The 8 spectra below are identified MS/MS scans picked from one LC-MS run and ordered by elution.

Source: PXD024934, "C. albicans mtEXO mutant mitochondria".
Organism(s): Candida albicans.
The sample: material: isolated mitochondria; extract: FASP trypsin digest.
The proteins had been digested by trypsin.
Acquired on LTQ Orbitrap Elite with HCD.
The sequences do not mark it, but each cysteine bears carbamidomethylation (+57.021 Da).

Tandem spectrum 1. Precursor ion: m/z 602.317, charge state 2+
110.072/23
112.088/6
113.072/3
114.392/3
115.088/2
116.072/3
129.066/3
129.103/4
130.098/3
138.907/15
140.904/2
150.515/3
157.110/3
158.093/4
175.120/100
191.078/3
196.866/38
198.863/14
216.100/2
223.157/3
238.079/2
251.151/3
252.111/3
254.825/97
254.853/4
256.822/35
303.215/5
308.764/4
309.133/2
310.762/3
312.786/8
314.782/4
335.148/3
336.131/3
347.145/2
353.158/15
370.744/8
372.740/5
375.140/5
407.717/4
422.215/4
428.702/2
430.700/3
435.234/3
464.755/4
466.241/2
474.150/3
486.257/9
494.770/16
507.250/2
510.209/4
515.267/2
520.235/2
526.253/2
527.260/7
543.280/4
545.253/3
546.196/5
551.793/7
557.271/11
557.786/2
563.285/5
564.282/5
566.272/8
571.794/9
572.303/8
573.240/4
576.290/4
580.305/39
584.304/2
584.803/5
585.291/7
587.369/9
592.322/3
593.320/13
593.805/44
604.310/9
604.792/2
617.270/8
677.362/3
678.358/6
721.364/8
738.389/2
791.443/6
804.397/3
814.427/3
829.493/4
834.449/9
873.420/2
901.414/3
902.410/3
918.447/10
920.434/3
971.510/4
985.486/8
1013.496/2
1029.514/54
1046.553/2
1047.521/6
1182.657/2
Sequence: TNHIEAVNKR with a sodium ion in place of a proton (+21.982 Da); the site is not settled (0.90)
Fragment matches: H immonium at 110.072, R-NH3 immonium at 112.088, y1-H2O at 157.110, y1-NH3 at 158.093, y1 at 175.120, b2 at 216.100, y2 at 303.215, b5²⁺ at 309.133, b3-H2O at 335.148, b3-NH3 at 336.131, b3 at 353.158, b4 at 466.241, y8-NH3²⁺ at 486.257, y8²⁺ at 494.770, b9²⁺ at 515.267, y9-NH3²⁺ at 543.280, y9²⁺ at 551.793, y5 at 587.369, precursor-NH3²⁺ at 593.805, b5 at 617.270, y6-NH3 at 721.364, y6 at 738.389, y7-NH3 at 834.449, a8 at 873.420, b8 at 901.414, b8 M+1 at 902.410, y8-NH3 at 971.510, b9 at 1029.514

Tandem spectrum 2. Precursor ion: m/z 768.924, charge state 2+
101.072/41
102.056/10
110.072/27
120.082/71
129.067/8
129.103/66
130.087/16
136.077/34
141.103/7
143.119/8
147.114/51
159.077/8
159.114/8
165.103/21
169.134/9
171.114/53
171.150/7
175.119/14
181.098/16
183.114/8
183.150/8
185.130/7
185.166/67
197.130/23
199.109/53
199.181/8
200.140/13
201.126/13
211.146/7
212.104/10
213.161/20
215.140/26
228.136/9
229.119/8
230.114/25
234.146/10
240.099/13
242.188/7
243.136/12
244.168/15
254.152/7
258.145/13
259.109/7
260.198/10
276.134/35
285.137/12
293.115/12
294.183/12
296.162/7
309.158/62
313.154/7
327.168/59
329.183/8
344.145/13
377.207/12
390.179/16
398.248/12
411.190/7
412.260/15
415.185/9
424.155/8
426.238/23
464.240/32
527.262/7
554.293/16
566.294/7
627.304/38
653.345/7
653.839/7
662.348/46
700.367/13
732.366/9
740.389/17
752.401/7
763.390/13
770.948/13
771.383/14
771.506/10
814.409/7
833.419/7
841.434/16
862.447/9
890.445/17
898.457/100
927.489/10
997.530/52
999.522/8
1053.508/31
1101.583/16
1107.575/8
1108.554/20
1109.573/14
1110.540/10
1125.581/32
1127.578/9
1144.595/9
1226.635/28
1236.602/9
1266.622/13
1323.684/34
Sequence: LVPTQVGTIYSTEK picked at isotope +1 (0.99)
Fragment matches: Q immonium at 101.072, E immonium at 102.056, y1-H2O at 129.103, y1-NH3 at 130.087, Y immonium at 136.077, y1 at 147.114, a2 at 185.166, b2 at 213.161, y2-H2O at 258.145, internal-PTQ-H2O at 309.158, internal-PTQ at 327.168, internal-TQV at 329.183, y3 at 377.207, internal-VPTQ at 426.238, y4 at 464.240, y10-H2O²⁺ at 554.293, y5 at 627.304, y12-H2O²⁺ at 653.345, y12-NH3²⁺ at 653.839, y12²⁺ at 662.348, y6 at 740.389, y7 at 841.434, y8 at 898.457, y9 at 997.530, y10-H2O at 1107.575, y10-NH3 at 1108.554, y10 at 1125.581, y11 at 1226.635, y12 at 1323.684

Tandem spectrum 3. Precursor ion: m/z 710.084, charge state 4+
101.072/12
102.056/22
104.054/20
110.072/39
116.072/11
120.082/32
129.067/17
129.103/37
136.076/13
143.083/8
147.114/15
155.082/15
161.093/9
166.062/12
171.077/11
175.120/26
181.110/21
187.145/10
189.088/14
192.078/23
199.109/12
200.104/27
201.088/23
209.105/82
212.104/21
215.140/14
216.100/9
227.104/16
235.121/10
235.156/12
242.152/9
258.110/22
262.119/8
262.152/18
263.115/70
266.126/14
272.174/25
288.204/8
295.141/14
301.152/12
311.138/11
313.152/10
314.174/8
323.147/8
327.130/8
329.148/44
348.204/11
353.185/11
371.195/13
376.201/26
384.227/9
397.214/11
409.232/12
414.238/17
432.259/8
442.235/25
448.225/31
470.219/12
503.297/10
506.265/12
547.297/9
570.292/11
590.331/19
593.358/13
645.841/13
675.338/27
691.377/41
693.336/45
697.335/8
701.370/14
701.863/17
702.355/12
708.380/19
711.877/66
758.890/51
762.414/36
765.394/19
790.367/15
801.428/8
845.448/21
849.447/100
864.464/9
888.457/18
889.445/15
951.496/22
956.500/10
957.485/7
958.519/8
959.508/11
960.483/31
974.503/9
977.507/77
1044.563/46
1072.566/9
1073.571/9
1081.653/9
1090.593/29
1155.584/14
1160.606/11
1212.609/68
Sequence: STSTNQEMPNTEPEFANLHDALHPR picked at isotope +1 (0.85)
Fragment matches: Q immonium at 101.072, E immonium at 102.056, M immonium at 104.054, H immonium at 110.072, F immonium at 120.082, a2 at 161.093, b2-H2O at 171.077, y1 at 175.120, b2 at 189.088, b3-H2O at 258.110, y2 at 272.174, y3 at 409.232, y13³⁺ at 506.265, y5 at 593.358, y11²⁺ at 645.841, y6 at 708.380, y13²⁺ at 758.890, y7 at 845.448, y8 at 958.519, y9 at 1072.566, y9 M+1 at 1073.571

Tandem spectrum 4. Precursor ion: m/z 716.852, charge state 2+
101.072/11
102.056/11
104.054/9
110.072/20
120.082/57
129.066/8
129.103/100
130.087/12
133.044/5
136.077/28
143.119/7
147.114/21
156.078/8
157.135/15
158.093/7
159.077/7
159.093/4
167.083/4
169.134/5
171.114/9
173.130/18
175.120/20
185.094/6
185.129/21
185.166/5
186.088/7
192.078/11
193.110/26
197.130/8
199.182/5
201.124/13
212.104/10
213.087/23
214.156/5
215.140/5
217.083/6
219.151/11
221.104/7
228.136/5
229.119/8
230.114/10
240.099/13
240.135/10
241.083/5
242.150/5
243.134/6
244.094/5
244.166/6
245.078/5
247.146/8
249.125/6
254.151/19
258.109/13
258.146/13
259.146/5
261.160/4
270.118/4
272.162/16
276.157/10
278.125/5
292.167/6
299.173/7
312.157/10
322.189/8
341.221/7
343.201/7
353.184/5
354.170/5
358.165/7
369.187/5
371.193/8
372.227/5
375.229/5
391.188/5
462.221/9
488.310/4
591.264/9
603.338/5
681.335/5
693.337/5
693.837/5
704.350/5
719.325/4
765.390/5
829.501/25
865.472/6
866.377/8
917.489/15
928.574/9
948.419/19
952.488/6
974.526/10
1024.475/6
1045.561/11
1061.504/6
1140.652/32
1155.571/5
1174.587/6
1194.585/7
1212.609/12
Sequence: QELIDEIEADEK picked at isotope +1 (0.99)
Fragment matches: a1 at 101.072, E immonium at 102.056, y1-H2O at 129.103, y1-NH3 at 130.087, y1 at 147.114, a2 at 230.114, b2-H2O at 240.099, b2-NH3 at 241.083, b2 at 258.109, y2-H2O at 258.146, y2 at 276.157, a3 at 343.201, b3-H2O at 353.184, b3-NH3 at 354.170, b3 at 371.193, y3 at 391.188, y4 at 462.221, y5 at 591.264, y6 at 704.350, y8 at 948.419, y9 at 1061.504, y10 at 1174.587

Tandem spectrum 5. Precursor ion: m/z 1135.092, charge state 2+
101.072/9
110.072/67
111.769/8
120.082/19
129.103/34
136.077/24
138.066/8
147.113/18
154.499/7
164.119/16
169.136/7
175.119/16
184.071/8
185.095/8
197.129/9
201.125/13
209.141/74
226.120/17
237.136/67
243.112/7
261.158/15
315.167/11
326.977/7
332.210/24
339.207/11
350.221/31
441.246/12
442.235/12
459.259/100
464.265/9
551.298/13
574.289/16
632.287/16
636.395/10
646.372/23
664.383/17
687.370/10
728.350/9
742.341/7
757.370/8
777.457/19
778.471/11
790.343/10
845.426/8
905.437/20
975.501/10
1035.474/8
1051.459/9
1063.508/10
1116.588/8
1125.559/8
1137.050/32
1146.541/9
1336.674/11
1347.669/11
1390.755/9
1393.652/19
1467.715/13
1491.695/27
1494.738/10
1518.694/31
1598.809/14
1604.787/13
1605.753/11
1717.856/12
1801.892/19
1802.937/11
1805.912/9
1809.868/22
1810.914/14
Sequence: HVINSIIGSGLNMSGTIDPTNK picked at isotope +1 (0.99)
Fragment matches: H immonium at 110.072, y1-H2O at 129.103, y1 at 147.113, internal-SI at 201.125, a2 at 209.141, b2 at 237.136, y2 at 261.158, internal-INS at 315.167, b3-H2O at 332.210, b3 at 350.221, y4-H2O at 441.246, y4-NH3 at 442.235, y4 at 459.259, b4 at 464.265, b5 at 551.298, y5 at 574.289, b6-H2O at 646.372, b6 at 664.383, y6 at 687.370, b7 at 777.457, y8 at 845.426, y10 at 1063.508, y13 at 1347.669, y15 at 1491.695, y16 at 1604.787, y17 at 1717.856

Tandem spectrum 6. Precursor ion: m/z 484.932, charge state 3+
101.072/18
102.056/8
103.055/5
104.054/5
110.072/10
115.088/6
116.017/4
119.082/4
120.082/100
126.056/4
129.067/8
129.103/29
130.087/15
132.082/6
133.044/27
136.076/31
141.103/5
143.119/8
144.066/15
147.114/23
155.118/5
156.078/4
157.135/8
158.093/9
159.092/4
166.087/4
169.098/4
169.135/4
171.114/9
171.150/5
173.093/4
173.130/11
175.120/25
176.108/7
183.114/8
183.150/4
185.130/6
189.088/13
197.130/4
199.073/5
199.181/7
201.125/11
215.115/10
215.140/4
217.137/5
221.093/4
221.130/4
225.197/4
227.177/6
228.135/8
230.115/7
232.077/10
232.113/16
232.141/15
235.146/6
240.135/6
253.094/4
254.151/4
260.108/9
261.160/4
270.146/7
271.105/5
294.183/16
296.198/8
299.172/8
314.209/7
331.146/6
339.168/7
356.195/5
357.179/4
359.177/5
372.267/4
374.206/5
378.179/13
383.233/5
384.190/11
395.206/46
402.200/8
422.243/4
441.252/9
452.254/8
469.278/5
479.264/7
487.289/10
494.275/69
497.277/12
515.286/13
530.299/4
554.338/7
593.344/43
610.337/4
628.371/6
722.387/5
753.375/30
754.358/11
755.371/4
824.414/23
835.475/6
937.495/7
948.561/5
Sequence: LGGSSLLACVVYGR picked at isotope +1 (0.99)
Fragment matches: C(cam) immonium at 133.044, Y immonium at 136.076, a2 at 143.119, y1-NH3 at 158.093, b2 at 171.114, y1 at 175.120, y2-NH3 at 215.115, b3 at 228.135, y2 at 232.141, internal-SLL-H2O at 296.198, internal-SLL at 314.209, internal-ACV at 331.146, internal-CVV at 359.177, a5 at 374.206, y3-NH3 at 378.179, b5-H2O at 384.190, y3 at 395.206, b5 at 402.200, a6 at 487.289, y4 at 494.275, b6-H2O at 497.277, b6 at 515.286, y5 at 593.344, b7 at 628.371, y6 at 753.375, y7 at 824.414, y8 at 937.495

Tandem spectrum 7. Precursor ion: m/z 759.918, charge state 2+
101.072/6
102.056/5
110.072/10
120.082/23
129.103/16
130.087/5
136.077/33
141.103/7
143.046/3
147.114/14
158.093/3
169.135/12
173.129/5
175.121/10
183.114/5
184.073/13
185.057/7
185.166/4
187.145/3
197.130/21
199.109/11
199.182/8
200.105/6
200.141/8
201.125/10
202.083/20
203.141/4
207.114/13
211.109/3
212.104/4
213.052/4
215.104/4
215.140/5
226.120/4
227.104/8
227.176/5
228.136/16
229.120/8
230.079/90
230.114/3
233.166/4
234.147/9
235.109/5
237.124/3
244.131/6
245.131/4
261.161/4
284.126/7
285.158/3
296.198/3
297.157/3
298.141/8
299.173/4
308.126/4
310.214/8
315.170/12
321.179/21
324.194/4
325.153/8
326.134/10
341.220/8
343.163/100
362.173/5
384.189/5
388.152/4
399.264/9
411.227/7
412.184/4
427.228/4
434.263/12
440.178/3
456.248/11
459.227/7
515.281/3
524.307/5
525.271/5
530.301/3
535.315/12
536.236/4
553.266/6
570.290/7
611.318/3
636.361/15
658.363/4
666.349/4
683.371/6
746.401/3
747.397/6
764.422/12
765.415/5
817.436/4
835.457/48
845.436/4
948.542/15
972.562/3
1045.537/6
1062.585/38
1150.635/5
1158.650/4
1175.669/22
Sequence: NDLLNIAQTTLSSK picked at isotope +1 (0.99)
Fragment matches: Q immonium at 101.072, y1-H2O at 129.103, y1-NH3 at 130.087, y1 at 147.114, internal-LS-CO at 173.129, internal-LS-H2O at 183.114, internal-TL-CO at 187.145, internal-TL-H2O at 197.130, internal-LL-CO at 199.182, internal-AQ at 200.105, internal-LN-CO at 200.141, internal-LS at 201.125, a2 at 202.083, internal-QT-H2O at 212.104, b2-NH3 at 213.052, internal-TL at 215.140, internal-LL at 227.176, internal-LN at 228.136, internal-DL at 229.120, b2 at 230.079, internal-QT at 230.114, y2 at 234.147, internal-NIA at 299.173, a3 at 315.170, y3 at 321.179, b3-H2O at 325.153, b3-NH3 at 326.134, internal-LLN at 341.220, b3 at 343.163, y4 at 434.263, b4 at 456.248, y5 at 535.315, b5-NH3 at 553.266, b5 at 570.290, y6 at 636.361, b6-NH3 at 666.349, b6 at 683.371, y7-NH3 at 747.397, y7 at 764.422, y8 at 835.457, y9 at 948.542, y10 at 1062.585, y11-NH3 at 1158.650, y11 at 1175.669

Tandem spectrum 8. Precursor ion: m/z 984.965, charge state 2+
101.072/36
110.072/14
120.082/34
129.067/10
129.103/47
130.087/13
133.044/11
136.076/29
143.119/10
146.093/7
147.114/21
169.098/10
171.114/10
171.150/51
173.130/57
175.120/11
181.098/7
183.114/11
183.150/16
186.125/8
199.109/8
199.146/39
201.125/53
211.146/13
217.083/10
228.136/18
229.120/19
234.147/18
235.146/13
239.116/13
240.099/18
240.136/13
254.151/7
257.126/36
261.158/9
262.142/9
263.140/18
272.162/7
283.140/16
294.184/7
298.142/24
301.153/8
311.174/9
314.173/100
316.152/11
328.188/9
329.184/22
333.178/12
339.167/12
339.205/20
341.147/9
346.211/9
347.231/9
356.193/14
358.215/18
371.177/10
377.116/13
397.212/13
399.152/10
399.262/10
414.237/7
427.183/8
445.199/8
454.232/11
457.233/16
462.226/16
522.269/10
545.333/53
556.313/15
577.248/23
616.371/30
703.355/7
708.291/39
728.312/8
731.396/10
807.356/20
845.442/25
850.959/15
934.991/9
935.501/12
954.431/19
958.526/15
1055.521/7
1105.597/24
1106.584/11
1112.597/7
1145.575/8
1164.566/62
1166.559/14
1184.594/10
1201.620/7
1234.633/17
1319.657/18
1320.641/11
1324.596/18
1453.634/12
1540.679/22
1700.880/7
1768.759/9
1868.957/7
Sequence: VVDLSECPLFVMDEADK picked at isotope +2 (0.99)
Fragment matches: F immonium at 120.082, y1-H2O at 129.103, y1-NH3 at 130.087, C(cam) immonium at 133.044, y1 at 147.114, a2 at 171.150, b2 at 199.146, y2 at 262.142, b3 at 314.173, y3-NH3 at 316.152, internal-VDL at 328.188, y3 at 333.178, internal-PLF at 358.215, internal-CPL at 371.177, internal-SEC at 377.116, y4-NH3 at 445.199, y4 at 462.226, y5 at 577.248, internal-PLFVMD at 703.355, y6 at 708.291, y7 at 807.356, y8 at 954.431, y10 at 1164.566, y11 at 1324.596, y12 at 1453.634, y13 at 1540.679